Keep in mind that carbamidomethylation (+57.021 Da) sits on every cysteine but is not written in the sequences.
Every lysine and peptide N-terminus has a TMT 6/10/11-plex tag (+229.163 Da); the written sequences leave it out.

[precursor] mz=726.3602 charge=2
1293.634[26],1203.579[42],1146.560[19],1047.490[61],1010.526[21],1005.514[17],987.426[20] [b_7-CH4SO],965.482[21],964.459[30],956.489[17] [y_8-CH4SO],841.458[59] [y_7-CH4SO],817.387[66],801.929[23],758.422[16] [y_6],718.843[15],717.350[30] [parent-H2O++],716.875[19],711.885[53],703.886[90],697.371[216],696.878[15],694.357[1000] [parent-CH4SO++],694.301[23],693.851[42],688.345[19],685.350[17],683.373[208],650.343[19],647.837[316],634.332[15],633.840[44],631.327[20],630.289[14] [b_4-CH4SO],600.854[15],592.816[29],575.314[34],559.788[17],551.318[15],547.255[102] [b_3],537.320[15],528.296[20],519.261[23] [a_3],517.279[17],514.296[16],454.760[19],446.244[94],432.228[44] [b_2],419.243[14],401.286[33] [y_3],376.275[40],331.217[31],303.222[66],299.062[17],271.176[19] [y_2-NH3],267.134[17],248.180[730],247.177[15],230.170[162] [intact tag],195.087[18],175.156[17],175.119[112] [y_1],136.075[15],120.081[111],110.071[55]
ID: SDDM(+15.99)PMELLR [fairly confident, 90%]
PTMs: oxidation on M4; Molecular formula: C57[13C]4H103N14[15N]O21S2; Theoretical neutral mass: 1450.6999 Da; Error: +4.1 ppm; Matched intensity: 36%; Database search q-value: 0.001; Order taken from the database: S1-D2, P5-E7

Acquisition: Species sampled: Oceanidesulfovibrio marinus. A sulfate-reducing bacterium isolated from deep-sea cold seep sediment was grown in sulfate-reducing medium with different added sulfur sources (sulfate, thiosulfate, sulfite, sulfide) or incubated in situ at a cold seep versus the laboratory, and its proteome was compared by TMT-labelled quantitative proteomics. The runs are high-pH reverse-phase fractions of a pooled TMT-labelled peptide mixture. Sample details: run type: fraction series; strain: CS1; material: cells. The digestion used trypsin. Instrument: Q Exactive Plus, HCD.